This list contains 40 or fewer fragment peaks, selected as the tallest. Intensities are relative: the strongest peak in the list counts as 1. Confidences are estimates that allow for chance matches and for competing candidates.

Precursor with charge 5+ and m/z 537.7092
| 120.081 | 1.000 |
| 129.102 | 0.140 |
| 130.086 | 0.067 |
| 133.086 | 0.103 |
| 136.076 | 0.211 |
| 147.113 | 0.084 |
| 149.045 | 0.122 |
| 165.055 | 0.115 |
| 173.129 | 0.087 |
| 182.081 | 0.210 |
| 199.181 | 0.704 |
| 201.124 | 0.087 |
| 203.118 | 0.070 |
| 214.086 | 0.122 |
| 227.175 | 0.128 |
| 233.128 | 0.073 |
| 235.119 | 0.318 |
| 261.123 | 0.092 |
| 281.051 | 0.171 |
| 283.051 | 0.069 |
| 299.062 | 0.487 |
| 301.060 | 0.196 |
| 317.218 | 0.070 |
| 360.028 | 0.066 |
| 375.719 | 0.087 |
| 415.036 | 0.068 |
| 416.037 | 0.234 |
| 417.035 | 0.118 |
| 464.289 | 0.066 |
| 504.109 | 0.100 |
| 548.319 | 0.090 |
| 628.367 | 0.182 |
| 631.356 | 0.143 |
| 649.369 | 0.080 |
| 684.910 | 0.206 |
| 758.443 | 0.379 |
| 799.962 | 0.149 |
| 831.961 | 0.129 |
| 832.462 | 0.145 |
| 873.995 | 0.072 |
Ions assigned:
m/z 147.113: y1 +K
m/z 317.218: y3 +GI
m/z 464.289: y4 +F
m/z 628.367: y10^2
m/z 684.910: y11^2 +L
m/z 758.443: y12^2 +F
m/z 831.961: y13^2 +M(ox)
m/z 227.175: b2 +LI
m/z 129.102: y1-H2O
m/z 130.086: y1-NH3
m/z 799.962: y13-CH4SO^2
m/z 199.181: a2
m/z 173.129: int. TV-CO
m/z 201.124: int. TV
m/z 235.119: int. PH
m/z 548.319: int. PHTVL
m/z 649.369: int. PHTVLT
m/z 120.081: imm. F
m/z 832.462: y13^2+i
What it could be:
  LIPHTVLTFM(ox)FLEQLRKHFGIK (probable)
Formula: C128H202N32O29S; Calculated mass: 2683.5036 Da; Precursor mass error: +2.2 ppm; Bond coverage: 8 of 21; Protein match: Mitochondrial dicarboxylate carrier (Slc25a10, Q9QZD8); Protein positions: 262-283; Measured neutral mass: 2683.510 Da; Residues the ladder does not order: P3-F9, E13-H18, G20-I21

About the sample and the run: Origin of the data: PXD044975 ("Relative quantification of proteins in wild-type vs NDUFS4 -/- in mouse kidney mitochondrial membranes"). Sample origin: Mus musculus. The protease used was trypsin. Instrument: Q Exactive HF; fragmentation: HCD.